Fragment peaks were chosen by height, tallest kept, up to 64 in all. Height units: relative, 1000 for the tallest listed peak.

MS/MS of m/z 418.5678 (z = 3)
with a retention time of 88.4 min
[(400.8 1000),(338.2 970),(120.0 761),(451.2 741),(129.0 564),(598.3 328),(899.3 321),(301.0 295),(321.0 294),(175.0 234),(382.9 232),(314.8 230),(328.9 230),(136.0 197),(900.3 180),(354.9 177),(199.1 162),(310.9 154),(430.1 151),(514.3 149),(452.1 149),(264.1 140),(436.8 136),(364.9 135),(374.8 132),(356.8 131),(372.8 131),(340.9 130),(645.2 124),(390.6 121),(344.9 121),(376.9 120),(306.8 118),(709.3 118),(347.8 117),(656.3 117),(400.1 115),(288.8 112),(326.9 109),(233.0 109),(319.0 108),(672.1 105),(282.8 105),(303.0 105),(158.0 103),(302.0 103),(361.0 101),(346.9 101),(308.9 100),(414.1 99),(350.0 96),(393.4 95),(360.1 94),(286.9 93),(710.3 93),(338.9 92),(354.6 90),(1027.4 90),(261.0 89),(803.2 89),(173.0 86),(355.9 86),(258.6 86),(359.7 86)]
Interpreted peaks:
  175.0 y1
  338.2 y2
  451.2 y3
  598.3 y4
  899.3 y7
  1027.4 y8
  514.3 y8(2+)
  264.1 b5(2+)
  656.3 b6
  328.9 b6(2+)
  158.0 y1-NH3
  199.1 a2
  120.0 imm. F
  136.0 imm. Y
  452.1 y3+i
  900.3 y7+i
Putative peptide: LLKGDEFLYR
Estimated confidence: 0.99
Mods: none | Monoisotopic mass: 1252.6816 Da | Precursor mass error: -0.0 ppm | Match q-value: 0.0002 | Protein match: Cyclic nucleotide-binding domain-containing protein (hoxI, Q79IN9) | Precursor neutral mass: 1252.682 Da | Order taken from the database: G4-D5

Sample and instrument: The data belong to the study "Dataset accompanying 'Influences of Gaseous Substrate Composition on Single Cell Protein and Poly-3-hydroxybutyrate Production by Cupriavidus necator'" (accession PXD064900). The sample analysed here came from Cupriavidus necator H16. Cell lysis and trypsin digestion by pressure cycling; nanoLC 240 min on Ultimate 3000 with Orbitrap Fusion Lumos, data-dependent OT-IT acquisition; label-free quantification in Proteome Discoverer. Sample conditions: strain: H16 (ATCC 17699); material: cell pellet; medium: defined minimal medium DSM 55 modified. Digestion enzyme: trypsin. Spectra were acquired on Orbitrap Fusion Lumos. The fragment scans are low resolution (about ±0.5 m/z).